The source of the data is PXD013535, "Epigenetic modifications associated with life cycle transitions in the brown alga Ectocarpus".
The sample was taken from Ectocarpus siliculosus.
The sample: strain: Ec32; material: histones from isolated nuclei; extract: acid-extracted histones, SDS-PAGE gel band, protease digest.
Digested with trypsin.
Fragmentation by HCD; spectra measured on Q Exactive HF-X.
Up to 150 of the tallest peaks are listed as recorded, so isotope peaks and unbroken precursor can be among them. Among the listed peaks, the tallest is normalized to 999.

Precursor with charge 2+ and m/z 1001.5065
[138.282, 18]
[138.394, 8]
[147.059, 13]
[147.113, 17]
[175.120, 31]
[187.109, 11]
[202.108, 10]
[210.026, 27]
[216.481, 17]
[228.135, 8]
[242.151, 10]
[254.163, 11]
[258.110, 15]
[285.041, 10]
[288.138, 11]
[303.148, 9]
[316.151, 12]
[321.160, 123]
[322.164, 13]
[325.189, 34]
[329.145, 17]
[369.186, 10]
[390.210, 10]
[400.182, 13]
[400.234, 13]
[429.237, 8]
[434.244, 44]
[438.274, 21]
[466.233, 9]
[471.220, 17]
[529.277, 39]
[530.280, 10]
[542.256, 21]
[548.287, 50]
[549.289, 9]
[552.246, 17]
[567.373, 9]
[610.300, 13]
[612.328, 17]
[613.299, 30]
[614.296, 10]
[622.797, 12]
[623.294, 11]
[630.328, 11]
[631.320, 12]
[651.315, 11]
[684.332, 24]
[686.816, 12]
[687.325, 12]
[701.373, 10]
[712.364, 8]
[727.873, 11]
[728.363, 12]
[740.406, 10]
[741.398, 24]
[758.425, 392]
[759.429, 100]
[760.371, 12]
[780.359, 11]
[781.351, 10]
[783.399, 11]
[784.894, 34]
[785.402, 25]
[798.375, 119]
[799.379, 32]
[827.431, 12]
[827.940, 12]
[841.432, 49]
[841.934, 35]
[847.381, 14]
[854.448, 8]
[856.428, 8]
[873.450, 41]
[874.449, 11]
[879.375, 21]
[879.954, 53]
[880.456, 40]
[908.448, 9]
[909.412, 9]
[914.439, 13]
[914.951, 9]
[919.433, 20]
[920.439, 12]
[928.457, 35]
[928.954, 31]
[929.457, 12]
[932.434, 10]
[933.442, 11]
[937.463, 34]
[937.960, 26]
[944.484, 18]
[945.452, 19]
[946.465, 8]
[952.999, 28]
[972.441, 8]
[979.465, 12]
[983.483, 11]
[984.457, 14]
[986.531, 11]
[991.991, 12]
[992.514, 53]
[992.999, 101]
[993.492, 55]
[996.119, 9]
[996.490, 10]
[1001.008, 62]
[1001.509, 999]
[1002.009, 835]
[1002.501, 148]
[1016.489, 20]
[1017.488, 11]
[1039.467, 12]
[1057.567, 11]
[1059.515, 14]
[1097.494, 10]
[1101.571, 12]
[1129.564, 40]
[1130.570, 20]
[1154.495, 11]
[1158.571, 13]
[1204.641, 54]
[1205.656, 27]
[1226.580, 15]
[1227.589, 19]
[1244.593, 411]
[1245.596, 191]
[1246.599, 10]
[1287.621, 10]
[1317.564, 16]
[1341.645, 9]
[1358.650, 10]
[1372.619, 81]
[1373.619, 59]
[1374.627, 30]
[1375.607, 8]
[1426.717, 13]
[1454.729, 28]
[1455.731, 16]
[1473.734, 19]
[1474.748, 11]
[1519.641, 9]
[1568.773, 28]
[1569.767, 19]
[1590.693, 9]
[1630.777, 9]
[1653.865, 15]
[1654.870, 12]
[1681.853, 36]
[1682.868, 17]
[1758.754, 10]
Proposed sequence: KDREPGDFALDPLNLC[Propionamide]K
Confidence in the match: 90%
PTMs: propionamide on C16; Molecular formula: C87H140N24O28S; Monoisotopic mass: 2000.9990 Da; Mass error: -0.3 ppm; Bond coverage: 14 of 16; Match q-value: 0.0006; From protein: Light harvesting complex protein (LHCP30, D7FQJ9); Order taken from the database: P5-D7
Annotated peaks: 147.113 [y1]; 228.135 [int LN]; 288.138 [int LC[Propionamide]]; 303.148 [y2-H2O]; 321.160 [y2]; 322.164 [y2 iso1]; 325.189 [int PLN]; 400.234 [b3]; 434.244 [y3]; 438.274 [int PLNL]; 529.277 [b4]; 530.280 [y4-H2O]; 548.287 [y4]; 549.289 [y4 iso1]; 622.797 [b11^2+]; 623.294 [b11^2+ iso1]; 727.873 [b13^2+]; 728.363 [y13-H2O^2+]; 741.398 [y6-NH3]; 758.425 [y6]; 759.429 [y6 iso1]; 780.359 [b7-H2O]; 781.351 [b7-NH3]; 784.894 [b14^2+]; 785.402 [b14^2+ iso1]; 798.375 [b7]; 799.379 [b7 iso1]; 841.432 [b15^2+]; 841.934 [b15^2+ iso1]; 856.428 [y7-NH3]; 873.450 [y7]; 874.449 [y7 iso1]; 879.954 [y15^2+]; 880.456 [y15^2+ iso1]; 928.457 [b16^2+]; 928.954 [b16^2+ iso1]; 929.457 [b16^2+ iso2]; 937.463 [y16^2+]; 937.960 [y16^2+ iso1]; 945.452 [b8]; 986.531 [y8]; 992.514 [p-H2O^2+]; 992.999 [p-NH3^2+]; 993.492 [p-NH3^2+ iso1]; 1001.509 [p^2+]; 1002.009 [p^2+ iso1]; 1016.489 [b9]; 1017.488 [b9 iso1]; 1057.567 [y9]; 1101.571 [a10]; 1129.564 [b10]; 1130.570 [b10 iso1]; 1204.641 [y10]; 1226.580 [b11-H2O]; 1227.589 [b11-H2O iso1]; 1244.593 [b11]; 1245.596 [b11 iso1]; 1246.599 [b11 iso2]; 1341.645 [b12]; 1454.729 [b13]; 1455.731 [b13 iso1]; 1473.734 [y13]; 1474.748 [y13 iso1]; 1568.773 [b14]; 1569.767 [b14 iso1]; 1653.865 [a15]; 1654.870 [a15 iso1]; 1681.853 [b15]; 1682.868 [b15 iso1]